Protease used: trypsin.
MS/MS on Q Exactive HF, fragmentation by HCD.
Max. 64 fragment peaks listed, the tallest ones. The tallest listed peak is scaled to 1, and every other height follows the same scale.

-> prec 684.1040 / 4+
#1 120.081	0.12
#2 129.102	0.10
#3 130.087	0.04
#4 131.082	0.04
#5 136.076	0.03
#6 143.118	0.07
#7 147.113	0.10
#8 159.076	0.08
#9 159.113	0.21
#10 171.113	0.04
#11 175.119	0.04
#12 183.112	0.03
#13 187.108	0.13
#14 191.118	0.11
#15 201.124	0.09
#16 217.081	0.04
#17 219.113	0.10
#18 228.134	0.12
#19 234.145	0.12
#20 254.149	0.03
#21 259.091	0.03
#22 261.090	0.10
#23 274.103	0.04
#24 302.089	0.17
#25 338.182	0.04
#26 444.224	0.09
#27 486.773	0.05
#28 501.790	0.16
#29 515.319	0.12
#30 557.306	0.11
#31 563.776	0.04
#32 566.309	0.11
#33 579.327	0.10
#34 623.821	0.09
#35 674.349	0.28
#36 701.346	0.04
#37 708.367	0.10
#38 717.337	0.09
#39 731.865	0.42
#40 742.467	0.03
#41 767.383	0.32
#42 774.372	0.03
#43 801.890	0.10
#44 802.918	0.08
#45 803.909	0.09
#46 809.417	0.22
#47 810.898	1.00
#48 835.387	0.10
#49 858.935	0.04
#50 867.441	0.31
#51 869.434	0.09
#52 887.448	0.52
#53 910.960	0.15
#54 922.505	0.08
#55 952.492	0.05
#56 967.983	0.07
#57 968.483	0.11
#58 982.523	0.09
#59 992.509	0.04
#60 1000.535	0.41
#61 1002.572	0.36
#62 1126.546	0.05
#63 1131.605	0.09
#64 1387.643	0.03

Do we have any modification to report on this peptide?
No, none to report.

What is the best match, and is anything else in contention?
SVDKEGTIGIISADTDEPYARPALSK, confident

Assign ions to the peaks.
* 147.113 = y(1)
* 234.145 = y(2)
* 515.319 = y(5)
* 742.467 = y(7)
* 1002.572 = y(9)
* 501.790 = y(9)^2
* 1131.605 = y(10)
* 566.309 = y(10)^2
* 623.821 = y(11)^2
* 674.349 = y(12)^2
* 731.865 = y(13)^2
* 767.383 = y(14)^2
* 810.898 = y(15)^2
* 867.441 = y(16)^2
* 952.492 = y(18)^2
* 187.108 = b(2)
* 717.337 = b(7)
* 887.448 = b(9)
* 444.224 = b(9)^2
* 1000.535 = b(10)
* 557.306 = b(11)^2
* 801.890 = b(16)^2
* 129.102 = y(1)-H2O
* 130.087 = y(1)-NH3
* 201.124 = y(4)-NH3^2
* 858.935 = y(16)-NH3^2
* 869.434 = b(9)-H2O
* 982.523 = b(10)-H2O
* 159.113 = a(2)
* 131.082 = internal-GT-CO
* 143.118 = internal-IG-CO
* 159.076 = internal-GT
* 171.113 = internal-IG
* 217.081 = internal-DT
* 274.103 = internal-SAD
* 136.076 = immonium Y

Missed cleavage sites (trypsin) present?
It contains 1, located after K4.